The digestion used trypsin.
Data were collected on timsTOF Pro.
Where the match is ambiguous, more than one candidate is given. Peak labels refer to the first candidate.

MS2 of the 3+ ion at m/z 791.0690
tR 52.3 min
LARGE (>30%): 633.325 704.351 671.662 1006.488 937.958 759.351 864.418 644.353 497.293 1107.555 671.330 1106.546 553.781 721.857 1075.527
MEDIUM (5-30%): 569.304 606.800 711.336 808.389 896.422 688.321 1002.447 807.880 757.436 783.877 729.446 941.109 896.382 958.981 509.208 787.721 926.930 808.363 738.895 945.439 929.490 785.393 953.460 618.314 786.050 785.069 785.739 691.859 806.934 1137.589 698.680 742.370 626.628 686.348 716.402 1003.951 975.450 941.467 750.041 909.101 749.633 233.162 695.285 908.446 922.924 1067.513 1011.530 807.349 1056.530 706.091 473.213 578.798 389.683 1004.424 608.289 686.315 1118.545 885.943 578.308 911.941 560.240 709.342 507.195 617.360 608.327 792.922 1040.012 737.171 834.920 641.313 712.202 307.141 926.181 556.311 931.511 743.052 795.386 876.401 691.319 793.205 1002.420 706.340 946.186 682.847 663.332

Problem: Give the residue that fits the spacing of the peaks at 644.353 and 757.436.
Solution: They sit 113.083 apart, and that matches leucine or isoleucine (L/I) (residue mass 113.084).

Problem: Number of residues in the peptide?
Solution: The peptide has 21 residues.

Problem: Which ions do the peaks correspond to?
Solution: y6 at 688.32 | y7 +A at 759.35 | y8 +H at 896.42 | y10 +PL at 1106.55 | y10++ at 553.78 | y12++ +HQ at 686.35 | y13++ +A at 721.86 | y15++ +GD at 807.88 | y16++ +I at 864.42 | y17++ +F at 937.96 | y18++ +H at 1006.49 | y18+++ at 671.33 | y19+++ +V at 704.35 | b4 at 497.29 | b5 +F at 644.35 | b6 +I at 757.44 | b8 +GD at 929.49 | b10 +AH at 1137.59 | b10++ at 569.30 | b11++ +Q at 633.33 | b14++ +PLH at 806.93 | y5-H2O++ at 307.14 | a2 at 233.16 | a6 at 729.45 | prec-H2O+++ at 785.07 | prec-NH3+++ at 785.39 | y18+++ 13C at 671.66 | y10 13C at 1107.56

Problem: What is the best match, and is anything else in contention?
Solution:
#1 FLVHFIGDAHQPLHAGFHGDR	99%